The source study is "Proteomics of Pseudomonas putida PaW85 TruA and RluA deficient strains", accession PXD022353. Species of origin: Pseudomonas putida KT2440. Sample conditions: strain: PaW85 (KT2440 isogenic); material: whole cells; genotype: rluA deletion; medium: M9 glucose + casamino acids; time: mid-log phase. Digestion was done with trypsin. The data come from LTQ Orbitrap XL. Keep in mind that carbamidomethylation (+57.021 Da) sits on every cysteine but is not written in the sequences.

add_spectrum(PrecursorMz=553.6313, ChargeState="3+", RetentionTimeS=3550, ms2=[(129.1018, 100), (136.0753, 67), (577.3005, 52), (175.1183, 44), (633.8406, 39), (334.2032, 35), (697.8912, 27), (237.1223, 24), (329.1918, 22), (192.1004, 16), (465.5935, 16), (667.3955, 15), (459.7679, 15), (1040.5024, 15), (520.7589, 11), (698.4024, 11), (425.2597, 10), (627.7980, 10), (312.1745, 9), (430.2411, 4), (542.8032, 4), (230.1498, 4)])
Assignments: {"136.0753": "Imm-Y", "175.1183": "y1", "230.1498": "int TK", "237.1223": "a2", "312.1745": "y2", "334.2032": "y6^2", "425.2597": "y3", "465.5935": "y12^3", "520.7589": "y9^2", "577.3005": "y10^2", "633.8406": "y11^2", "667.3955": "y6", "697.8912": "y12^2", "1040.5024": "y9"}
Interpretation: YTKLIEEDGGKIHR
Posterior probability: 99%
Chemical formula: C73H119N21O23
Calculated monoisotopic mass: 1657.8788 Da
Precursor error: -4.0 ppm
Intensity explained: 67%
Backbone bonds with an ion: 8 of 13
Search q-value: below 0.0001
Protein: Small ribosomal subunit protein bS6 (rpsF, Q88DE8)
Residues: 25-38
Organism: Pseudomonas putida
Precursor neutral mass: 1657.872 Da